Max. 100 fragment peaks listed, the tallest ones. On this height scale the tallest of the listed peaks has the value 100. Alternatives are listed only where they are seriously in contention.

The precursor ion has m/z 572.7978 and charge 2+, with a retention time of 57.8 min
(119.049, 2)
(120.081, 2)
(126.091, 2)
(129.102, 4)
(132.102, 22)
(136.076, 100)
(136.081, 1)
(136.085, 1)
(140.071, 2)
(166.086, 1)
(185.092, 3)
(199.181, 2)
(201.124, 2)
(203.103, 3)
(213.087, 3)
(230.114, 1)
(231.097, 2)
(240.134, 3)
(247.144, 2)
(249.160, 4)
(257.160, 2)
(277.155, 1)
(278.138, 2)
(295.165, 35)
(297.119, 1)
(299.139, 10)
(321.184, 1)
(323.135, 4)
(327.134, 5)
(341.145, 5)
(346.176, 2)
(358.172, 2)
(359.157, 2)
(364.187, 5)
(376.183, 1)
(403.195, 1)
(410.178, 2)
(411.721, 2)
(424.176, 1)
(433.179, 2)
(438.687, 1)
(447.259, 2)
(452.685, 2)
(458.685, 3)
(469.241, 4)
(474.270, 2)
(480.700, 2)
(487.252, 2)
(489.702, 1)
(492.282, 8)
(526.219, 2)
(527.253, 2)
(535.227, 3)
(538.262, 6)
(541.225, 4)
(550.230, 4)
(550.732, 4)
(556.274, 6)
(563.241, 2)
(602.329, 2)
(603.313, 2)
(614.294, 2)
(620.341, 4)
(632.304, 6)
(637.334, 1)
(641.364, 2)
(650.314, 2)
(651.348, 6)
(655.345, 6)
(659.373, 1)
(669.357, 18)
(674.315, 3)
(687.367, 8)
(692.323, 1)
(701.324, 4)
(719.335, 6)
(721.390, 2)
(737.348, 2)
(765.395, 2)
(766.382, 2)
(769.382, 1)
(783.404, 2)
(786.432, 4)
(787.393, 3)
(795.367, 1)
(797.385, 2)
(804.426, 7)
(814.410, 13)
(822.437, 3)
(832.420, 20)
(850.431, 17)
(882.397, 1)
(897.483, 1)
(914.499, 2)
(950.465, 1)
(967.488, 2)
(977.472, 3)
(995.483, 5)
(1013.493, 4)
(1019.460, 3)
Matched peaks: 136.08 Imm-Y | 295.17 y2 | 132.10 y1 | 832.42 b7-H2O | 669.36 b6-H2O | 850.43 b7 | 299.14 int YY-CO | 492.28 int KSIY | 687.37 b6 | 556.27 b5-H2O | 327.13 int YY | 341.15 b3-H2O | 995.48 b8-H2O | 364.19 int SIY | 1013.49 b8 | 786.43 y6 | 469.24 b4-H2O | 822.44 a7 | 213.09 b2-H2O | 203.10 a2 | 231.10 b2 | 346.18 int SIY-H2O | 257.16 int QK | 527.25 int SIYY | 487.25 b4 | 359.16 b3 | 914.50 y7 | 201.12 int SI | 659.37 a6 | 277.16 y2-H2O | 230.11 int TQ
Candidate peptides:
  ETQKSIYYI [confident]
Molecular formula: C53H81N11O17
Mass error: -0.1 ppm
Intensity explained: 62%
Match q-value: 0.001
From protein: Heat shock protein HSP 90-beta (HSP90AB1, P08238)
Location: 478-486
Species: Homo sapiens
Measured neutral mass: 1143.581 Da
Order not fixed by the main ion series: E1-T2, S5-I6

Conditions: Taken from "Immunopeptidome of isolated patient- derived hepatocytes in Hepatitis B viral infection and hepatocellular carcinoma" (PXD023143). Sample source (organism): Homo sapiens. The study maps HLA class I peptides presented by primary hepatocytes isolated from liver tissue of patients with HBV infection and/or hepatocellular carcinoma, to find HBV-derived and tumour-associated antigen peptides for immunotherapy. Hepatocytes from tumour-free and tumour tissues were isolated without perfusion, HLA-I complexes were immunoprecipitated, and the eluted peptides were identified by LC-MS/MS. Recorded for this sample: extract: HLA-I bound peptides (immunoprecipitation). The peptides were measured without protease digestion. Instrument: Orbitrap Fusion Lumos (fragmentation by HCD).